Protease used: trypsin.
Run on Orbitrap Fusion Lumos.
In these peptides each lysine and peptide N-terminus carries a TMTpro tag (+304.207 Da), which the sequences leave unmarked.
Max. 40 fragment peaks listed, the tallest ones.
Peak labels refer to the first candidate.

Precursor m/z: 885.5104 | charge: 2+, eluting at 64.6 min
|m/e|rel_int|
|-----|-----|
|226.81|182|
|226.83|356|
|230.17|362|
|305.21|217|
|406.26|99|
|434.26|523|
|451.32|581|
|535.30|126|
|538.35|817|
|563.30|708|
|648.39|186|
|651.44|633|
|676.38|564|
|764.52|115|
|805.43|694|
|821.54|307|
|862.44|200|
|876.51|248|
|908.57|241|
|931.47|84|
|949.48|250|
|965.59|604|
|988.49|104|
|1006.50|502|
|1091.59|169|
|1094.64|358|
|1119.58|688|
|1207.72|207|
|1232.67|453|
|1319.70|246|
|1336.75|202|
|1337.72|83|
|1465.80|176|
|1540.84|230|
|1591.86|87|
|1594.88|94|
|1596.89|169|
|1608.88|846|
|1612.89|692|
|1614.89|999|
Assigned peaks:
y1 +K	451.32
y2 +S	538.35
y3 +L	651.44
y4 +I	764.52
y5 +G	821.54
y6 +S	908.57
y7 +G	965.59
y8 +E	1094.64
y9 +I	1207.72
y10 +E	1336.75
b1 +E	434.26
b2 +E	563.30
b3 +I	676.38
b4 +E	805.43
b5 +G	862.44
b6 +S	949.48
b7 +G	1006.50
b8 +I	1119.58
b9 +L	1232.67
b10 +S	1319.70
b6-H2O	931.47
b7-H2O	988.49
a1	406.26
a2	535.30
a3	648.39
a8	1091.59
precursor-H2O 2+	876.51
intact tag	305.21
Possible sequences:
* EEIEGSGILSK (0.99)
Chemical formula: C65[13C]14H134N14[15N]4O26
Calculated monoisotopic mass: 1769.0068 Da
Explained intensity: 70%
Bond coverage: 10 of 10